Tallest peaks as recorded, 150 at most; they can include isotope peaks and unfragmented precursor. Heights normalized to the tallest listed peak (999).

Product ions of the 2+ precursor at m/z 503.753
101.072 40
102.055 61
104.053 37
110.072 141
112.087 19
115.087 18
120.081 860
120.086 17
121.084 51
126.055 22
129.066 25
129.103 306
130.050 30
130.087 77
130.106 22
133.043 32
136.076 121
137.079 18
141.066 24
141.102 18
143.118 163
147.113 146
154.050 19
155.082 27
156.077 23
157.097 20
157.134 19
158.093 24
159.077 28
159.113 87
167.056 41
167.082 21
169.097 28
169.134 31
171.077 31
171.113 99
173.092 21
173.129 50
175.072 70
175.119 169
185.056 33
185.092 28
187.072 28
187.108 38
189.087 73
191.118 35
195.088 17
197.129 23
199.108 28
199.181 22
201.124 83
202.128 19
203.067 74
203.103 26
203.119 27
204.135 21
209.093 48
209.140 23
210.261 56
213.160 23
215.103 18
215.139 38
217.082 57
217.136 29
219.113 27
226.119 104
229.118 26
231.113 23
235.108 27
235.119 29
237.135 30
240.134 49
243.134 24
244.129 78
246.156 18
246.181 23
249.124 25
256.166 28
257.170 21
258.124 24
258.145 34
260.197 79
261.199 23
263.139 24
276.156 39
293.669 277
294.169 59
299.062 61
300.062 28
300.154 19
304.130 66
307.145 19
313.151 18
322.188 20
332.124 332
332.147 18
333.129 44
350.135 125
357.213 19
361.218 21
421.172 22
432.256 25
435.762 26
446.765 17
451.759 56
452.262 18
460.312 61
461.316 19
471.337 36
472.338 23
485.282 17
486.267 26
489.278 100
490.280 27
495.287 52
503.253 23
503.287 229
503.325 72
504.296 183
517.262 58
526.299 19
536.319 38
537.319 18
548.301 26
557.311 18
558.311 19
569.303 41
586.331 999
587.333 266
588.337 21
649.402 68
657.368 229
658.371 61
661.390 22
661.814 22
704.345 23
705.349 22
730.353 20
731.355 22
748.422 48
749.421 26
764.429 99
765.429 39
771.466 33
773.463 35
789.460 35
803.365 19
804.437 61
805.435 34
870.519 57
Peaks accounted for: 175.119 is y1 +R, 361.218 is y3 +SV, 432.256 is y4 +A, 489.278 is y5 +G, 586.331 is y6 +P, 293.669 is y6(2+), 657.368 is y7 +A, 804.437 is y8 +F, 203.067 is b2 +DS, 350.135 is b3 +F, 421.172 is b4 +A, 158.093 is y1-NH3, 569.303 is y6-NH3, 185.056 is b2-H2O, 332.124 is b3-H2O, 175.072 is a2, 101.072 is int. GA-CO, 129.066 is int. GA, 141.066 is int. AS-H2O, 141.102 is int. AP-CO, 155.082 is int. PG, 159.077 is int. AS, 159.113 is int. SV-CO, 169.097 is int. AP, 187.108 is int. SV, 191.118 is int. FA-CO, 219.113 is int. FA, 226.119 is int. APG, 235.108 is int. SF, 240.134 is int. ASV-H2O, 258.145 is int. ASV, 313.151 is int. PGAS, 112.087 is imm R-NH3, 120.081 is imm F, 121.084 is imm F M+1, 294.169 is y6(2+) M+1, 333.129 is b3-H2O M+1, 490.280 is y5 M+1, 587.333 is y6 M+1, 588.337 is y6 M+2, 658.371 is y7 M+1, 805.435 is y8 M+1
Peptide: DSFAPGASVR
Confidence in the match: 0.99
Other contenders: none
Elemental formula: C43H67N13O15 | Calculated mass: 1005.4880 Da | Matched intensity: 50% | Bond coverage: 7 of 9 | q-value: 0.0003 | From protein: Uncharacterized protein LOC116298320 (LOC116298320, A0A6P8I545) | Protein positions: 925-934 | Precursor neutral mass: 1005.491 Da | Cleavage: one end was not made by the enzyme | Order not fixed by the main ion series: D1-S2, S8-V9

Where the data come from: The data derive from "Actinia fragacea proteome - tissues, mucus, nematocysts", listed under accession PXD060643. Species: Actinia fragacea. Conditions of this sample: extract: SDT buffer protein extract, trypsin digest. The digestion used trypsin. MS/MS on Q Exactive HF, fragmentation by HCD.